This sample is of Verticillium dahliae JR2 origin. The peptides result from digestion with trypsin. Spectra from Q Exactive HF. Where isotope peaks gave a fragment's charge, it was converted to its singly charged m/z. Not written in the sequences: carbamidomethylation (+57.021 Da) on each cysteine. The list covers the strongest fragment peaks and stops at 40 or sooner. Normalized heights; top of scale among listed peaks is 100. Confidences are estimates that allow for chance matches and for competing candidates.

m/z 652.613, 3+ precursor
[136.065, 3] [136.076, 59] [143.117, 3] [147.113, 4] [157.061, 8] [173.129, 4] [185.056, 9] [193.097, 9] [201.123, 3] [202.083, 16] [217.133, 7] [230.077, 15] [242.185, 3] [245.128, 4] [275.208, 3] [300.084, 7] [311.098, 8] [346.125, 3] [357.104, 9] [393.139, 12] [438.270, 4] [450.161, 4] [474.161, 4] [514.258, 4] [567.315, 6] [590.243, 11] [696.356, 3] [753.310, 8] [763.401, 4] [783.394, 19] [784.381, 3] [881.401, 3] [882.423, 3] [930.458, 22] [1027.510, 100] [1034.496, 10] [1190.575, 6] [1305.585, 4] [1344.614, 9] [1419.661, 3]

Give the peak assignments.
y1 +K 147.113, y2 +K 275.208, y3 +Y 438.270, y4 +E 567.315, y5 +E 696.356, y6 +S 783.394, y7 +F 930.458, y8 +P 1027.510, y8^2 514.258, y9 +Y 1190.575, y10 +D 1305.585, y11 +N 1419.661, b2 +SN 202.083, b2-NH3 185.056, b3-NH3 300.084, b4-NH3 357.104, int(PF-CO) 217.133, int(ND) 230.077, int(PF) 245.128, int(SEE) 346.125, int(YND) 393.139, int(NDGY) 450.161, int(PFSEE) 590.243, int(PFSEEY) 753.310, imm(Y) 136.076

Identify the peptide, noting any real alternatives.
1. SNDGYNDYPFSEEYKK, probability 99%

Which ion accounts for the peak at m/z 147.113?
m/z 147.113, ion y1, the last residue (K), charge 1+.

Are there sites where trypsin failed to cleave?
Uncut after K15; total 1.

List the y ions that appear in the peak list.
y1, y2, y3, y4, y5, y6, y7, y8, y9, y10 and y11.

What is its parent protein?
NADH:flavin oxidoreductase/NADH oxidase N-terminal domain-containing protein (BJF96_g6119, A0AA44WGU6), residues 368 to 383; the same sequence is also encoded elsewhere (other genes: 1).